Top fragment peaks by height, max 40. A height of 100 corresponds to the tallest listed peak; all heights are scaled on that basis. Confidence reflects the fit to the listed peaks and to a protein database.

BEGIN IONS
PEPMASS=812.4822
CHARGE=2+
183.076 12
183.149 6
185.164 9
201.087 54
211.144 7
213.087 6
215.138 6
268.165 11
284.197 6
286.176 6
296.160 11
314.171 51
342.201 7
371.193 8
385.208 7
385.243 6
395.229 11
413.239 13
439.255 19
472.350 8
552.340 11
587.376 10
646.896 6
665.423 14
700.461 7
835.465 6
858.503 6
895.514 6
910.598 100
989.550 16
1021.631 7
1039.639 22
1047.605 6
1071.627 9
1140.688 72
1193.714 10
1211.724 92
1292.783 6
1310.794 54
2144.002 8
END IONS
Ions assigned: 472.35 y4, 587.38 y5 +D, 700.46 y6 +L, 910.60 y8 +PL, 1039.64 y9 +E, 1140.69 y10 +T, 1211.72 y11 +A, 1310.79 y12 +V, 201.09 b2 +EA, 314.17 b3 +I, 413.24 b4 +V, 1021.63 y9-H2O, 1193.71 y11-H2O, 1292.78 y12-H2O, 646.90 y12-H2O++, 183.08 b2-H2O, 296.16 b3-H2O, 395.23 b4-H2O, 286.18 a3, 385.24 a4, 183.15 internal PL-CO, 211.14 internal PL, 284.20 internal AIV, 342.20 internal LLD, 439.26 internal PLLD, 552.34 internal PLLDI, 665.42 internal PLLDIL
Best match: EAIVATEPLLDILVK
ID confidence: 0.99
Elemental formula: C75H130N16O23
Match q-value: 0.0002
Protein match: Pre-mRNA-splicing factor 8 (PRP8, P33334)
Position in protein: 1348-1362

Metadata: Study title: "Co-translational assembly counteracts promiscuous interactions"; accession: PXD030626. Sample organism: Saccharomyces cerevisiae. Experimental condition: material: affinity pull-down eluate. Proteins were proteolysed with trypsin. MS/MS acquired on Orbitrap Fusion Lumos. Fragments with a clear isotope pattern were recalculated as singly charged ions.